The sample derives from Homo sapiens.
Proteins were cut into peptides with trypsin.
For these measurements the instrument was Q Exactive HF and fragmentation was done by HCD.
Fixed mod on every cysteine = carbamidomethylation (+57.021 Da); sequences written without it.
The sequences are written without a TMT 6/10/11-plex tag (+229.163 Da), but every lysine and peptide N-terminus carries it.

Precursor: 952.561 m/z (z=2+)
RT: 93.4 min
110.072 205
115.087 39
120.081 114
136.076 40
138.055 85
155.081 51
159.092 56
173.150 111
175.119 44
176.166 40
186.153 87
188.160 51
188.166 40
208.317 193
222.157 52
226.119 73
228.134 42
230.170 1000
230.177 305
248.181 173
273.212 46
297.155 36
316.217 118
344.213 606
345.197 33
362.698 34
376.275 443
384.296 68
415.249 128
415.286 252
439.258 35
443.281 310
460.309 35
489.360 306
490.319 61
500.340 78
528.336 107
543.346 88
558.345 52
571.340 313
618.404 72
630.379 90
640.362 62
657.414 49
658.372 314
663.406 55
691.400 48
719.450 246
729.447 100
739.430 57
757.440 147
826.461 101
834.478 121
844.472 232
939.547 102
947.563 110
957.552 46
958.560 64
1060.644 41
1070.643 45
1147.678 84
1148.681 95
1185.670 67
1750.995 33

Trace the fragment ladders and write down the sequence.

The precursor, m/z 952.561 with charge state 2+, has neutral mass 1903.107 Da.

Stepping through the y ions from the C-terminus, beginning from water plus a proton (19.018):
y1 376.275: +357.257 = K(+229.16)
y2 489.360: +113.085 = L/I
y3 618.404: +129.044 = E
y4 719.450: +101.046 = T
y5 834.478: +115.028 = D
y6 947.563: +113.085 = L/I
y7 1060.644: +113.081 = L/I
y8 1147.678: +87.034 = S
What remains between the final y ion and the whole peptide (MH+)? 756.44 = residues not identified by this step

b series read N-terminus first; origin at a proton (1.007):
b1 344.213: +343.206 = N with the terminal +229.16
b2 443.281: +99.068 = V
b3 571.340: +128.059 = Q
b4 658.372: +87.032 = S
b5 757.440: +99.068 = V
b6 844.472: +87.032 = S
b7 957.552: +113.080 = L/I
b8 1070.643: +113.091 = L/I
b9 1185.670: +115.027 = D

The peptide that matches is NVQSVSIIDTELK, with a calculated mass of 1903.103 Da. The ladders do not distinguish L from I.

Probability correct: 99%
Assignments:
- internal-VQ, 228.134
- intact tag, 230.170
- a1, 316.217
- b1, 344.213
- y1, 376.275
- a2, 415.286
- b2, 443.281
- y2, 489.360
- a3, 543.346
- b3, 571.340
- y3, 618.404
- a4, 630.379
- b4-18, 640.362
- b4, 658.372
- y4, 719.450
- a5, 729.447
- b5-18, 739.430
- b5, 757.440
- b6-18, 826.461
- y5, 834.478
- b6, 844.472
- b7-18, 939.547
- y6, 947.563
- b7, 957.552
- y7, 1060.644
- b8, 1070.643
- y8, 1147.678
- y8 M+1, 1148.681
- b9, 1185.670